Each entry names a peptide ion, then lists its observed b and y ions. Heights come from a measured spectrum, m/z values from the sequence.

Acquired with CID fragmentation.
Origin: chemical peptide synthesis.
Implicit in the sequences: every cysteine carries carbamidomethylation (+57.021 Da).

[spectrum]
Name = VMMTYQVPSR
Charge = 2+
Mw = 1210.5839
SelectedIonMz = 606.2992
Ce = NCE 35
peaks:
'359.204' '100' = y3, '981.482' '82' = y8,
'853.395' '60' = b7, '850.442' '53' = y7,
'491.245' '51' = y8++, '458.272' '47' = y4,
'586.331' '47' = y5, '754.326' '38' = b6,
'749.394' '38' = y6, '231.116' '21' = b2,
'626.268' '15' = b5, '463.204' '15' = b4,
'556.765' '14' = y9++, '362.157' '11' = b3,
'950.447' '5' = b8, '1037.479' '3' = b9,
'375.201' '3' = y6++, '262.151' '2' = y2,
'175.119' '2' = y1, '1112.523' '1' = y9

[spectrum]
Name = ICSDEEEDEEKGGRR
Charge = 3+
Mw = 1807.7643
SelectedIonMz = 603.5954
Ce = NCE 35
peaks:
'768.332' '100' = y13++, '848.347' '32' = y14++,
'724.816' '7' = y12++, '274.122' '6' = b2,
'667.303' '4' = y11++, '416.225' '3' = y7++,
'538.260' '2' = y9++, '473.739' '1' = y8++,
'831.443' '1' = y7, '978.336' '1' = b8,
'476.181' '1' = b4, '351.704' '1' = y6++,
'287.183' '1' = y5++, '817.834' '1' = b14++,
'445.263' '1' = y4, '573.358' '1' = y5,
'361.154' '1' = b3, '734.266' '1' = b6,
'702.401' '1' = y6, '863.309' '1' = b7,
'388.242' '1' = y3, '1107.378' '1' = b9,
'1236.421' '1' = b10, '331.220' '1' = y2,
'175.119' '1' = y1, '739.783' '1' = b13++,
'223.135' '1' = y4++, '1075.513' '1' = y9,
'946.470' '1' = y8, '1364.516' '1' = b11

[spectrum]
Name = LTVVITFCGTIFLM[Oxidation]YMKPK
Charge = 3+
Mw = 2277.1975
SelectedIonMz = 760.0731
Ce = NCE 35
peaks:
'876.930' '100' = y14++, '933.472' '100' = y15++,
'934.507' '27' = b8, '413.276' '9' = b4,
'526.360' '7' = b5, '666.364' '5' = y5,
'1066.553' '3' = b18++, '826.406' '3' = y13++,
'314.207' '3' = b3, '1073.552' '3' = y8,
'627.408' '3' = b6, '672.856' '3' = y11++,
'372.261' '2' = y3, '752.872' '2' = y12++,
'593.822' '2' = y9++, '926.484' '2' = y7,
'503.301' '2' = y4, '1205.660' '2' = b11,
'1018.027' '2' = b17++, '644.346' '1' = y10++,
'407.204' '1' = y6++, '774.476' '1' = b7,
'991.528' '1' = b9, '215.139' '1' = b2,
'1344.705' '1' = y11, '1186.636' '1' = y9,
'537.280' '1' = y8++, '813.400' '1' = y6,
'244.166' '1' = y2, '252.154' '1' = y4++,
'1651.804' '1' = y13, '1504.736' '1' = y12

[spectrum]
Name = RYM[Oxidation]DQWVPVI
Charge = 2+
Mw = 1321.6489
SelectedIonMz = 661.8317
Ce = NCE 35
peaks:
'995.440' '100' = b7, '328.223' '56' = y3,
'596.284' '30' = b9++, '546.750' '11' = b8++,
'896.372' '5' = b6, '498.224' '4' = b7++,
'582.234' '4' = b4, '427.292' '3' = y4,
'231.170' '1' = y2, '613.371' '1' = y5,
'710.293' '1' = b5, '1191.562' '1' = b9,
'448.690' '1' = b6++, '856.456' '1' = y7,
'741.429' '1' = y6, '467.207' '1' = b3,
'1003.492' '1' = y8

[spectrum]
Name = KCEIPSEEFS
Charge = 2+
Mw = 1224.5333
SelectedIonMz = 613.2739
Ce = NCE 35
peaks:
'531.260' '100' = b4, '695.288' '93' = y6,
'560.753' '79' = b9++, '973.430' '34' = b8,
'844.387' '11' = b7, '253.118' '9' = y2,
'487.218' '8' = b8++, '1097.446' '6' = y9,
'511.203' '5' = y4, '808.372' '5' = y7,
'598.235' '5' = y5, '628.312' '3' = b5,
'1120.498' '3' = b9, '418.175' '3' = b3,
'715.344' '3' = b6, '382.161' '3' = y3,
'289.133' '2' = b2, '937.415' '1' = y8,
'358.176' '1' = b6++

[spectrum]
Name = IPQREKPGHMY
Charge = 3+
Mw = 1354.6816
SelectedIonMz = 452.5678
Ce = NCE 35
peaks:
'621.806' '100' = y10++, '522.291' '41' = b9++,
'587.811' '30' = b10++, '431.200' '15' = y7++,
'376.724' '14' = b6++, '604.255' '14' = y5,
'313.122' '12' = y2, '573.280' '11' = y9++,
'182.081' '7' = y1, '302.631' '6' = y5++,
'425.251' '5' = b7++, '624.346' '3' = b5,
'752.441' '3' = b6, '507.202' '2' = y4,
'211.144' '1' = b2, '339.203' '1' = b3,
'495.304' '1' = b4, '509.250' '1' = y8++,
'254.105' '1' = y4++, '312.677' '1' = b5++,
'732.350' '1' = y6, '906.516' '1' = b8,
'861.392' '1' = y7

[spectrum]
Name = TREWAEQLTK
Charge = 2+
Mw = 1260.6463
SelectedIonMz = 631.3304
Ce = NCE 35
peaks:
'1014.500' '100' = b8, '773.358' '71' = b6,
'901.416' '65' = b7, '1115.548' '51' = b9,
'558.278' '36' = b9++, '489.303' '28' = y4,
'248.160' '24' = y2, '1004.505' '21' = y8,
'644.315' '18' = b5, '573.278' '14' = b4,
'875.462' '14' = y7, '361.245' '14' = y3,
'451.212' '12' = b7++, '618.346' '11' = y5,
'507.754' '10' = b8++, '387.182' '10' = b6++,
'387.199' '10' = b3, '258.156' '9' = b2,
'689.383' '9' = y6, '580.807' '6' = y9++,
'322.661' '2' = b5++, '438.235' '1' = y7++,
'345.195' '1' = y6++

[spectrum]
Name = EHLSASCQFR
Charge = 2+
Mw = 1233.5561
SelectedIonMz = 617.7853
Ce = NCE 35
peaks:
'855.378' '100' = y7, '968.462' '73' = y8,
'697.309' '48' = y5, '380.193' '34' = b3,
'768.346' '33' = y6, '267.109' '25' = b2,
'553.264' '19' = y9++, '610.277' '17' = y4,
'450.246' '8' = y3, '538.262' '8' = b5,
'322.187' '6' = y2, '467.225' '5' = b4,
'1060.452' '3' = b9, '913.383' '2' = b8,
'428.193' '1' = y7++, '785.325' '1' = b7,
'457.195' '1' = b8++, '393.166' '1' = b7++,
'625.294' '1' = b6, '484.735' '1' = y8++,
'175.119' '1' = y1, '384.677' '1' = y6++,
'349.158' '1' = y5++, '313.151' '1' = b6++,
'1105.521' '1' = y9

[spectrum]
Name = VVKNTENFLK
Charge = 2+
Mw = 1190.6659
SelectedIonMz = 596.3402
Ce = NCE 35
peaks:
'497.272' '100' = y8++, '865.441' '51' = y7,
'993.536' '22' = y8, '546.806' '20' = y9++,
'751.398' '15' = y6, '521.308' '12' = y4,
'441.282' '7' = b4, '1045.568' '6' = b9,
'671.372' '5' = b6, '407.265' '4' = y3,
'650.351' '4' = y5, '932.484' '3' = b8,
'260.197' '3' = y2, '199.144' '3' = b2,
'542.330' '2' = b5, '785.415' '2' = b7,
'327.239' '2' = b3, '433.224' '1' = y7++,
'393.211' '1' = b7++, '1092.605' '1' = y9,
'336.190' '1' = b6++, '271.668' '1' = b5++,
'376.203' '1' = y6++

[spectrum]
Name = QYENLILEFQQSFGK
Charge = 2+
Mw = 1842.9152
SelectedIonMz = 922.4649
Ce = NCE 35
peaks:
'1083.547' '100' = y9, '970.463' '60' = y8,
'841.420' '50' = y7, '1196.631' '43' = y10,
'694.352' '22' = y6, '761.383' '20' = b6,
'566.293' '14' = y5, '1003.509' '13' = b8,
'438.235' '12' = y4, '874.467' '12' = b7,
'858.436' '12' = y14++, '648.299' '10' = b5,
'1278.636' '9' = b10, '1150.578' '8' = b9,
'1406.695' '8' = b11, '351.203' '6' = y3,
'1552.801' '6' = y13, '1309.715' '6' = y11,
'1423.758' '5' = y12, '1640.796' '5' = b13,
'1493.727' '4' = b12, '421.172' '3' = b3,
'421.214' '3' = y7++, '1697.817' '2' = b14,
'535.215' '2' = b4, '776.904' '2' = y13++,
'292.129' '1' = b2, '712.383' '1' = y12++,
'655.361' '1' = y11++, '1715.864' '1' = y14,
'542.277' '1' = y9++

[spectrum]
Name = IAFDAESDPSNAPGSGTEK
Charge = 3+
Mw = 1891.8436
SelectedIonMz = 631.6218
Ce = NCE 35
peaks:
'854.868' '100' = y17++, '578.278' '54' = y6,
'890.387' '28' = y18++, '675.331' '26' = y7,
'623.781' '20' = y13++, '849.362' '16' = b8,
'522.751' '15' = y11++, '338.169' '11' = y7++,
'746.368' '9' = y8, '688.302' '8' = y14++,
'1218.527' '7' = b12, '580.265' '6' = y12++,
'647.304' '6' = b6, '860.411' '4' = y9,
'447.224' '4' = b4, '185.128' '4' = b2,
'723.821' '4' = y15++, '1033.447' '3' = b10,
'332.197' '2' = b3, '521.257' '2' = y5,
'734.336' '2' = b7, '1147.490' '2' = b11,
'373.688' '2' = y8++, '946.415' '2' = b9,
'474.225' '1' = y10++, '430.709' '1' = y9++,
'434.225' '1' = y4, '276.155' '1' = y2,
'377.203' '1' = y3, '947.443' '1' = y10,
'261.132' '1' = y5++, '1044.496' '1' = y11,
'189.105' '1' = y3++, '1375.597' '1' = y14

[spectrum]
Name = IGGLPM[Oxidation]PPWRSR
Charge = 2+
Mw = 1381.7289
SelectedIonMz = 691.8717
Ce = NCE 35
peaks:
'682.359' '100' = b7, '578.308' '12' = y9++,
'521.766' '9' = y8++, '606.819' '9' = y10++,
'473.240' '8' = y7++, '798.437' '8' = y6,
'635.330' '7' = y11++, '561.300' '7' = b10++,
'1208.625' '7' = b11, '585.307' '6' = b6,
'1042.525' '6' = y8, '228.134' '5' = b3,
'604.331' '4' = y4, '341.218' '4' = b4,
'1121.592' '4' = b10, '701.384' '2' = y5,
'262.151' '2' = y2, '965.491' '2' = b9,
'438.271' '2' = b5, '945.472' '1' = y7,
'418.252' '1' = y3, '1155.609' '1' = y9,
'1212.631' '1' = y10